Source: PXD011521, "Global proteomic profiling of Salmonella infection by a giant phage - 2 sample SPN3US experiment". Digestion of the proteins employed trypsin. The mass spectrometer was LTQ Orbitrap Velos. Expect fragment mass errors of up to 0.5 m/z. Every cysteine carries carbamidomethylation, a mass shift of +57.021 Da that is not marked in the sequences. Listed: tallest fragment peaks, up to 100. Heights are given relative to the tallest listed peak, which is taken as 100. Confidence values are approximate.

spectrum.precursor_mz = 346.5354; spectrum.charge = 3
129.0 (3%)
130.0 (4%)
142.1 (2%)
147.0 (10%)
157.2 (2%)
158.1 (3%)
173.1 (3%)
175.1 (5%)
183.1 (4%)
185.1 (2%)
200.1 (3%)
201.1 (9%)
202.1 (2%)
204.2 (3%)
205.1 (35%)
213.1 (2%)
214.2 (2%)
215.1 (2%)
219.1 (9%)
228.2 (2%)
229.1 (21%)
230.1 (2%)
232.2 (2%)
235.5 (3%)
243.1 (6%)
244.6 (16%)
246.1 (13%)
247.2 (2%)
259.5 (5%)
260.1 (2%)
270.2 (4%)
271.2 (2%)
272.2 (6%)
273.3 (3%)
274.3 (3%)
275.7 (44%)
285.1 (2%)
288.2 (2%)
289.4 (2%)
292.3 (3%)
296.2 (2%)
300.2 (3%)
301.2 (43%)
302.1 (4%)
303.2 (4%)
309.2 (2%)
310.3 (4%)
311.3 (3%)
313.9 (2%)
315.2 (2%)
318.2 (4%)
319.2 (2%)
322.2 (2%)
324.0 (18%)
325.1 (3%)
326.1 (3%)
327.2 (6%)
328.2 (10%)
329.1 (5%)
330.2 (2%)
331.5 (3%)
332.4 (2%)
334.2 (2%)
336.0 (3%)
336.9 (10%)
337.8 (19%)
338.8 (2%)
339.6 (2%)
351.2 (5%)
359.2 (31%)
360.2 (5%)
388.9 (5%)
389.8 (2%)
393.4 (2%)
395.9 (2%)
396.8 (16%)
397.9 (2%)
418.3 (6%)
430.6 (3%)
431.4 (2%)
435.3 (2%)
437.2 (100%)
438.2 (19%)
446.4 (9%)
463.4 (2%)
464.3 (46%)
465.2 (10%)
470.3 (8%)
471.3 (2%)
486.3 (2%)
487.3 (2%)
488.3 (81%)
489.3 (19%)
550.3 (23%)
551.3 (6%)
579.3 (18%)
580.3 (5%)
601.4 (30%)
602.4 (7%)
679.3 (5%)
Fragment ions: b4 = 437.2; y4 = 488.3; b5²⁺ = 275.7; y5²⁺ = 301.2; y3 = 359.2; y5 = 601.4; b5 = 550.3; y2-NH3 = 229.1; y4 13C = 489.3; b4 13C = 438.2; b3 = 324.0; y4²⁺ = 244.6; b7²⁺ = 396.8; y2 = 246.1; y1 = 147.0; b4²⁺ = 219.1; b8²⁺ = 446.4; y5 13C = 602.4; b5 13C = 551.3; b6 = 679.3; y3 13C = 360.2
Proposed peptide: HDAIIELVK [high, 99%]
Modified residues: none
Formula: C47H80N12O14
Matched intensity: 59%
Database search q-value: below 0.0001
Order not shown by the fragments: H1-A3